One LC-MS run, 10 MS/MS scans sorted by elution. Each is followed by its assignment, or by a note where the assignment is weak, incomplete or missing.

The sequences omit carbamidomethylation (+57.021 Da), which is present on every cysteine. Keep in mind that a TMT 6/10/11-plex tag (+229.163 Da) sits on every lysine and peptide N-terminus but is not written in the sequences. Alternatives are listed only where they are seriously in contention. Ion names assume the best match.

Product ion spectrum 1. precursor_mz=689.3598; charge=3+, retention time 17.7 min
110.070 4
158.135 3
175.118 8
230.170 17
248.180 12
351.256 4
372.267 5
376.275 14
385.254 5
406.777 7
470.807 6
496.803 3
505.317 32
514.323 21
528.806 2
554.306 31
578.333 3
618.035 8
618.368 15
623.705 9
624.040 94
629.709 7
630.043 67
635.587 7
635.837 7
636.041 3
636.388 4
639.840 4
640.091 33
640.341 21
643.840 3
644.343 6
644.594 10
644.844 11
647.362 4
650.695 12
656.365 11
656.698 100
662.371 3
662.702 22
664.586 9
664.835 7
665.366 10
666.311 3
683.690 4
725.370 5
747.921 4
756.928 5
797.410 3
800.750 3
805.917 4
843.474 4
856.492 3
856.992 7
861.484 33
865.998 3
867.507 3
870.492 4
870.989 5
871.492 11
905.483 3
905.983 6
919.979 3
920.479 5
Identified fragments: 230.17: cleaved tag; 372.27: b2++; 376.28: y1; 406.78: b3-H3PO4++; 470.81: b4-H3PO4++; 554.31: b5-H3PO4++; 578.33: y3; 656.70: parent-H3PO4+++; 665.37: y4; 843.47: y6-H2O; 861.48: y6
Matches:
1. KRS[Phospho]QS[Phospho]PVSSDK (prob. 99%)
Calculated monoisotopic mass: 2065.0579 Da
Protein match: tRNA-splicing endonuclease subunit Sen54 isoform X1 (tsen54, A0AC58IRT6)
Order not fixed by the main ion series: K1-R2, S3-S5, P6-V7, S9-D10

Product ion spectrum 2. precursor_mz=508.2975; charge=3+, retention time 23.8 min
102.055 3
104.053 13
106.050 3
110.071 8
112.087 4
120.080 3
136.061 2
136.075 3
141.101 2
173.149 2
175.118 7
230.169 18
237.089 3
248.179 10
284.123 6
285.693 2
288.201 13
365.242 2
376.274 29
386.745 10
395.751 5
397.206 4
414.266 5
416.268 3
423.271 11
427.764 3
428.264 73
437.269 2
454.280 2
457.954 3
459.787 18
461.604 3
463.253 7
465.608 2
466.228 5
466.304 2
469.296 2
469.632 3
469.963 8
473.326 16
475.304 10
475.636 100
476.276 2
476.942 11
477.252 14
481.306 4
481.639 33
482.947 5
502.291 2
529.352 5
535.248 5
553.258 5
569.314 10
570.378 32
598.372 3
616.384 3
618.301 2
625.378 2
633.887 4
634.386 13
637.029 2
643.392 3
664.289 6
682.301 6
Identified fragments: 112.09: imm. R-NH3; 230.17: cleaved tag; 285.69: y3++; 376.27: y1; 386.75: b5++; 416.27: b2; 428.26: b6-H3PO4++; 473.33: y2; 475.64: parent-H3PO4+++; 477.25: b6++; 502.29: parent-H2O+++; 529.35: b3; 570.38: y3; 598.37: b4-H2O; 616.38: b4
Matches:
1. SVISRT[Phospho]PPK (prob. 98%)
Calculated monoisotopic mass: 1521.8686 Da
Protein match: Katanin p80 WD40 repeat-containing subunit B1 (katnb1, Q7ZUV2)
Order not fixed by the main ion series: S1-V2

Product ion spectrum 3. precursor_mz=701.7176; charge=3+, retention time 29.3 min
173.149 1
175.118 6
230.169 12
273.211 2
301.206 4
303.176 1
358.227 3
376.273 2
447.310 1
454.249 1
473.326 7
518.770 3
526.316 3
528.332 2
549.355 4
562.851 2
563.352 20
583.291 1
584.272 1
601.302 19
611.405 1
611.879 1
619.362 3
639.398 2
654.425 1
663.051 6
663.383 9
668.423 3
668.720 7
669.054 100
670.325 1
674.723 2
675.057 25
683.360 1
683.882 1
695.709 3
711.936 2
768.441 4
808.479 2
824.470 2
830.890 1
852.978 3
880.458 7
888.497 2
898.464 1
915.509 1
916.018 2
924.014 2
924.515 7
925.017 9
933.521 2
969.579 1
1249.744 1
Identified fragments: 175.12: y1; 230.17: cleaved tag; 273.21: a1; 301.21: b1; 303.18: y2; 358.23: b2; 526.32: b4; 563.35: b7++; 583.29: y5-H2O; 584.27: y5-NH3; 601.30: y5; 611.41: a5; 611.88: b8++; 619.36: y9-H3PO4++; 639.40: b5; 668.42: b9++; 669.05: parent-H3PO4+++; 670.33: y6-H3PO4; 683.88: y10-H3PO4++; 695.71: parent-H2O+++; 768.44: b6; 808.48: b12-H3PO4++; 824.47: y13-H3PO4++; 852.98: y14-H3PO4++; 880.46: y8-H3PO4; 916.02: b14-H3PO4++
Matches:
1. AGPAIEKPLS[Phospho]PNSQR (prob. 99%)
Calculated monoisotopic mass: 2102.1291 Da
Protein match: PAXIP1-associated glutamate-rich protein 1 (pagr1, E7F1D2)
Order not fixed by the main ion series: P3-A4, P11-S13

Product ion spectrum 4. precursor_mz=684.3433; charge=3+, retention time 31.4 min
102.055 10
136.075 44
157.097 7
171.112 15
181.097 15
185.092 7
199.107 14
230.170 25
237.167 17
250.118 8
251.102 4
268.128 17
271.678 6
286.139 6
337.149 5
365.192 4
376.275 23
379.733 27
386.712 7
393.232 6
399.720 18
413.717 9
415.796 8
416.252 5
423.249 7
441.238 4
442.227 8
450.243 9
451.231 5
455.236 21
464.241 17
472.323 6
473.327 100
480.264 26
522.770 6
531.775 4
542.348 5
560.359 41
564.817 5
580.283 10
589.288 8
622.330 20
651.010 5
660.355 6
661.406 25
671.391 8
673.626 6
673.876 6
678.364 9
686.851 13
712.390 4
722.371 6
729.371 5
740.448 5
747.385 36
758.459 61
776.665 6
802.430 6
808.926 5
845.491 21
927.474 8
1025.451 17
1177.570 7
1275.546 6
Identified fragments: 136.08: imm. Y; 157.10: int SP-CO; 171.11: int PT-CO; 181.10: int PT-H2O; 185.09: int SP; 199.11: int PT; 230.17: cleaved tag; 237.17: y2++; 251.10: int YS; 268.13: int SPT-H2O; 271.68: y3-H2O++; 286.14: int SPT; 376.28: y1; 379.73: y5++; 393.23: b1; 423.25: y6++; 473.33: y2; 480.26: b2; 542.35: y3-H2O; 560.36: y3; 660.36: b4-H2O; 661.41: y4; 678.36: b4; 740.45: y5-H2O; 747.39: b5-H3PO4; 758.46: y5; 845.49: y6; 1025.45: b7-H2O; 1275.55: b9-H2O
Matches:
1. YSPTS[Phospho]PTYSPTSPK (prob. 98%)
Calculated monoisotopic mass: 2050.0066 Da
Protein match: DNA-directed RNA polymerase subunit (polr2a, A0A0R4IMS9)
Order not fixed by the main ion series: P3-T4, S5-Y8

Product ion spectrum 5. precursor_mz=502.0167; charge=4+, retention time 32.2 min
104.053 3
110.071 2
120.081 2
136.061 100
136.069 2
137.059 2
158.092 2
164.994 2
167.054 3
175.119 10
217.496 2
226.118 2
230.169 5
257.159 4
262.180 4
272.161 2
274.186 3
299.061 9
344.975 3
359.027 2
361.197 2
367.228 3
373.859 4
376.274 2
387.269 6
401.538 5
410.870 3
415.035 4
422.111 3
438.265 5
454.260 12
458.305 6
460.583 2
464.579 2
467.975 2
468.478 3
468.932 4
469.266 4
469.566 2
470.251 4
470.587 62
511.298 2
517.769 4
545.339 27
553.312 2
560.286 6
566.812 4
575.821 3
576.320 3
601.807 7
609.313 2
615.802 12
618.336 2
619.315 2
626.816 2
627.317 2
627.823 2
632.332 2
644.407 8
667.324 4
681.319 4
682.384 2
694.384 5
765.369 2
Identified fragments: 104.05: imm. M; 110.07: imm. H; 158.09: y1-NH3; 175.12: y1; 230.17: cleaved tag; 257.16: y2-NH3; 272.16: int SAI; 274.19: y2; 367.23: b1; 387.27: y3; 410.87: b8+++; 438.27: b2; 454.26: b6-H3PO4++; 458.31: y4; 545.34: y5; 566.81: b8-H3PO4++; 615.80: b8++; 632.33: b9-H3PO4++; 644.41: y6; 681.32: b9++; 682.38: b4; 765.37: b11-H2O++
Matches:
1. HAIMRS[Phospho]PQMVSAIVR (prob. 99%)
Calculated monoisotopic mass: 2004.0365 Da
Order not fixed by the main ion series: I3-M4, R5-Q8

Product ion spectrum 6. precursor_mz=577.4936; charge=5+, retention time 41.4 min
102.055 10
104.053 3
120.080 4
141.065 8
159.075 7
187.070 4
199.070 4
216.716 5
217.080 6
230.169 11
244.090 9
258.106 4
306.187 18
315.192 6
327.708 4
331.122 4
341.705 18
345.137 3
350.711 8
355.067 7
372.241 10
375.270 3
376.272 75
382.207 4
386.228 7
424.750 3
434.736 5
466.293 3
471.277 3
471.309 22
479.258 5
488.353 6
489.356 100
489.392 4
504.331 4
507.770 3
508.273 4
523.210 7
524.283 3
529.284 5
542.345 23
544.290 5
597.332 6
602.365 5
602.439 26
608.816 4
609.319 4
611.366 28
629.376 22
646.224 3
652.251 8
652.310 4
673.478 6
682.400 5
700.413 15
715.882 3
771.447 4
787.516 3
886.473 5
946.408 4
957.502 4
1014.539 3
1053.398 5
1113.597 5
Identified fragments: 102.06: imm. E; 141.07: int AS-H2O; 159.08: int AS; 187.07: int AD; 199.07: int ES-H2O; 217.08: int ES; 230.17: cleaved tag; 244.09: int EN; 258.11: int AAD; 331.12: int SEN; 345.14: int SAAD; 372.24: b2; 376.27: y1; 471.31: b3; 489.36: y2; 542.35: b4; 602.44: y3; 611.37: b5-H2O; 629.38: b5; 673.48: y4; 682.40: b6-H2O; 700.41: b6; 771.45: b7; 787.52: y5; 886.47: b8; 1014.54: b10; 1113.60: b11
Matches:
1. AAVASAADAGVSS[Phospho]PTADESENALLK (prob. 65%)
2. AAVASAADAGVSSPTADES[Phospho]ENALLK (prob. 15%)
3. AAVASAADAGVS[Phospho]SPTADESENALLK (prob. 10%)
4. AAVASAADAGVSSPT[Phospho]ADESENALLK (prob. 5%)
Protein match: 26S proteasome non-ATPase regulatory subunit 4 (psmd4b, Q561Y1)

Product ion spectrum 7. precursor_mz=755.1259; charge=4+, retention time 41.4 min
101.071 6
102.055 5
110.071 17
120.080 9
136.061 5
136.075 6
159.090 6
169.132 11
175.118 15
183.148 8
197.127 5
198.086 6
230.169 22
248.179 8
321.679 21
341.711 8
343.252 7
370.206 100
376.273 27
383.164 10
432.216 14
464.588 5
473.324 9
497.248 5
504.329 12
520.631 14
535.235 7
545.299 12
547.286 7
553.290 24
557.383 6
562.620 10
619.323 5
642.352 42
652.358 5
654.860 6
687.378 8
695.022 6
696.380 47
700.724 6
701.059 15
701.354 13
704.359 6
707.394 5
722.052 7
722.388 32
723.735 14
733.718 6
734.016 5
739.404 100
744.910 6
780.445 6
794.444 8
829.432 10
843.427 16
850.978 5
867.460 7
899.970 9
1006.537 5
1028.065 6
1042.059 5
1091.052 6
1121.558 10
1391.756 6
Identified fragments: 101.07: imm. Q; 102.06: imm. E; 110.07: imm. H; 120.08: imm. F; 169.13: int PV-CO; 175.12: y1; 197.13: int PV; 230.17: cleaved tag; 321.68: y6++; 343.25: b1; 370.21: y7++; 432.22: y4; 497.25: b10+++; 545.30: y5; 557.38: b3; 562.62: b12+++; 619.32: b14+++; 642.35: y6; 654.86: b9++; 696.38: b10-H3PO4++; 739.40: y7; 744.91: b11-H3PO4++; 794.44: b12-H3PO4++; 843.43: b12++; 850.98: b13-H3PO4++; 867.46: y9; 899.97: b13++; 1091.05: b19-H3PO4++; 1121.56: y13-H3PO4; 1391.76: b10-H3PO4
Matches:
1. LITHTQTFHT[Phospho]PVIGGAS[Phospho]GAPPLGAER (prob. 85%)
2. LITHT[Phospho]QTFHTPVIGGAS[Phospho]GAPPLGAER (prob. 10%)
Calculated monoisotopic mass: 3016.4776 Da
Protein match: 7SK snRNA methylphosphate capping enzyme-like (mepceb, A0ACD6B6H6)
Order not fixed by the main ion series: I2-T3, H4-H9, P11-V12, G15-S17, G18-A19, G23-E25

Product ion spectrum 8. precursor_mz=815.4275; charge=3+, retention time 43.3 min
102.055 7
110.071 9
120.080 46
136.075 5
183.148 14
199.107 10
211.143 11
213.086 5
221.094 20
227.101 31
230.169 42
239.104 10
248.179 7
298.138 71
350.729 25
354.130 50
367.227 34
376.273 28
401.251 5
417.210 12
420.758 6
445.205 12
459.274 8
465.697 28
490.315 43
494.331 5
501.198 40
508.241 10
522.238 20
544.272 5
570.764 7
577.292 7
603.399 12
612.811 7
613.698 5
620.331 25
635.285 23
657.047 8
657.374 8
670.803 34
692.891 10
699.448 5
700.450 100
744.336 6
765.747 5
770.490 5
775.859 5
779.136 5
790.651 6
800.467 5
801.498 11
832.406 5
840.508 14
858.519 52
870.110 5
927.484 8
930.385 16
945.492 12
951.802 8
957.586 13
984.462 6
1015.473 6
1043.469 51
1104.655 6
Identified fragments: 102.06: imm. E; 110.07: imm. H; 120.08: imm. F; 183.15: int LP-CO; 199.11: int TP; 211.14: int LP; 213.09: int PD; 227.10: int PE; 230.17: cleaved tag; 298.14: int PEA; 350.73: y4++; 367.23: b1; 376.27: y1; 401.25: y5++; 420.76: y6-H2O++; 445.21: int PEAF; 465.70: b6++; 490.32: y2; 522.24: b7++; 544.27: int PEAFV; 570.76: b8++; 603.40: y3; 620.33: b4-H3PO4; 635.29: b9++; 670.80: b10++; 700.45: y4; 744.34: b11++; 801.50: y5; 832.41: b6-H3PO4; 840.51: y6-H2O; 858.52: y6; 930.39: b6; 945.49: b7-H3PO4; 957.59: y7; 1015.47: a7; 1043.47: b7; 1104.66: y8
Matches:
1. HPSS[Phospho]PDLPEAFVGTPINK (prob. 80%)
2. HPS[Phospho]SPDLPEAFVGTPINK (prob. 20%)
Protein match: AT hook-containing transcription factor 1 (ahctf1, A0A8N7T6T7)

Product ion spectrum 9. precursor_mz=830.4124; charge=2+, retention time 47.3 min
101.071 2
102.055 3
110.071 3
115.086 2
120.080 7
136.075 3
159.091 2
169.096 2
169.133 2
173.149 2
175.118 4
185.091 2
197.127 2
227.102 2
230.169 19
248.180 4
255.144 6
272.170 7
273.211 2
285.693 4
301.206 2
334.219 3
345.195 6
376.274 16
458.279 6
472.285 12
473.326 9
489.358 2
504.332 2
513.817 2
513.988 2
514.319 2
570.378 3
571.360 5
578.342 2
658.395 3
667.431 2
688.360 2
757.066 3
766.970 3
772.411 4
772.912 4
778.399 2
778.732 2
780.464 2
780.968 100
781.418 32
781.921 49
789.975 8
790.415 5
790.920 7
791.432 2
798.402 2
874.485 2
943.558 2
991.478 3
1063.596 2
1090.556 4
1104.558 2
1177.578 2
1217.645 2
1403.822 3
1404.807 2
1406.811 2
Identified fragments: 120.08: imm. F; 175.12: y1; 230.17: cleaved tag; 255.14: y2-NH3; 272.17: y2; 345.20: b1; 458.28: b2; 472.29: y4; 571.36: b3; 658.40: b4; 688.36: y6; 781.42: parent-H3PO4++; 781.92: parent-H3PO4++ M+1; 874.49: b6-H3PO4; 991.48: y9-H3PO4; 1090.56: b8-H3PO4; 1104.56: y10-H3PO4; 1177.58: b9-H3PO4; 1217.65: y11-H3PO4
Matches:
1. DLISFS[Phospho]TDSLPR (prob. 95%)
Calculated monoisotopic mass: 1658.8120 Da
Protein match: Mitogen-activated protein kinase kinase kinase 11 isoform X1 (LOC101886393, A0AC58G2F2)
Order not fixed by the main ion series: F5-S6, T7-D8, S9-L10

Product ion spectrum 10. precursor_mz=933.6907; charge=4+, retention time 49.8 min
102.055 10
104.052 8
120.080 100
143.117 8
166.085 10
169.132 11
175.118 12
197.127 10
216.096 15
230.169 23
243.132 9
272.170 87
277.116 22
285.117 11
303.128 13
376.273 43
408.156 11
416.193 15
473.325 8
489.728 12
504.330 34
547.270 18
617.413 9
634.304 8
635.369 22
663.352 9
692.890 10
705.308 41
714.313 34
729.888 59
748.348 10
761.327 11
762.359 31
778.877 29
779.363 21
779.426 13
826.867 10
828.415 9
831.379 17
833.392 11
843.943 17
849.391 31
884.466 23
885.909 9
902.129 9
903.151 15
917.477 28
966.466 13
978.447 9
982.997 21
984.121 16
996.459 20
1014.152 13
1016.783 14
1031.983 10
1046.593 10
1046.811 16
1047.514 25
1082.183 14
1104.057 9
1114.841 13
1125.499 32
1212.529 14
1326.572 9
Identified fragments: 102.06: imm. E; 104.05: imm. M; 120.08: imm. F; 169.13: int VP-CO; 175.12: y1; 197.13: int VP; 216.10: int SQ; 230.17: cleaved tag; 243.13: int LE; 272.17: y2; 277.12: int FE; 285.12: int SQS-H2O; 303.13: int SQS; 408.16: int EMF; 547.27: b3; 634.30: b4; 663.35: y6-H3PO4; 729.89: y14-H3PO4++; 761.33: y6; 762.36: b5; 778.88: y14++; 779.43: y15-H3PO4++; 828.42: y15++; 831.38: b6-H2O; 843.94: y16-H3PO4++; 849.39: b6; 917.48: y17-H3PO4++; 966.47: y17++; 978.45: b7-H2O; 983.00: y18-H3PO4++; 996.46: b7; 1031.98: y18++; 1047.51: y19-H3PO4++; 1104.06: y20-H3PO4++; 1125.50: b8; 1212.53: b9; 1326.57: b10
Matches:
1. MADSQSFESNTLEMFEVPVTSSAPRPPQS[Phospho]PR (prob. 98%)
Calculated monoisotopic mass: 3730.7211 Da
Protein match: Nucleoprotein TPR (tprb, Q5RI09)
Order not fixed by the main ion series: M1-D3, T11-E13, F15-E16, P18-R25, P26-S29

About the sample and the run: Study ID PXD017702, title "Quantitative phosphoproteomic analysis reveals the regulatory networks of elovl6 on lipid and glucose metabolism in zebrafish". Sample: Danio rerio. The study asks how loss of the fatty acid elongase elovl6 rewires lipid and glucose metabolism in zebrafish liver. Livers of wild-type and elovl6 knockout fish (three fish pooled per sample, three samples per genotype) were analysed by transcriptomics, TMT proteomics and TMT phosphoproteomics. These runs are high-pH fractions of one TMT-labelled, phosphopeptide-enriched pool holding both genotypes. Conditions of this sample: material: liver; extract: IMAC phosphopeptide enrichment; tmt mix: wild type and elovl6 knockout livers. Cleavage enzyme: trypsin. Fragmentation was carried out by HCD, with Q Exactive Plus as the instrument.